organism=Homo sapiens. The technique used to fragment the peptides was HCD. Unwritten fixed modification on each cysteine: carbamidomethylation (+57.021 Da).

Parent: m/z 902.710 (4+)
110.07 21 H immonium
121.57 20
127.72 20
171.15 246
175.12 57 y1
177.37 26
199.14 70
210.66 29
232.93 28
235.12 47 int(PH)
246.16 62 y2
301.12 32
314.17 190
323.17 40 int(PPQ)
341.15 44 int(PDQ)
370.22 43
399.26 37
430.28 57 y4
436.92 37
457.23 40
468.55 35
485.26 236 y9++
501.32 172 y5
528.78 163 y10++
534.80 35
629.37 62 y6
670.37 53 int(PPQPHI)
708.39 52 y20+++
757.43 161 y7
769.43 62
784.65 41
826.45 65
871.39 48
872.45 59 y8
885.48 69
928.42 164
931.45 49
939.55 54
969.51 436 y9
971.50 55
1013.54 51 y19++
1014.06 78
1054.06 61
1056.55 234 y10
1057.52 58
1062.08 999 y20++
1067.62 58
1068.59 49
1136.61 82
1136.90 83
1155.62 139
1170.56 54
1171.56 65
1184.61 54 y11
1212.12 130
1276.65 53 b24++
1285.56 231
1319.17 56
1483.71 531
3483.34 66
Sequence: (ac)-YQVPLPKDSTGAADPPQPHIVGIQSPDQQAALAR [90%]
Modified residues: acetylation on the N-terminus; Theoretical neutral mass: 3606.8431 Da; Matched intensity: 49%; Organism: Homo sapiens; Order taken from the database: Y1-D14, P16-I23, A31-L32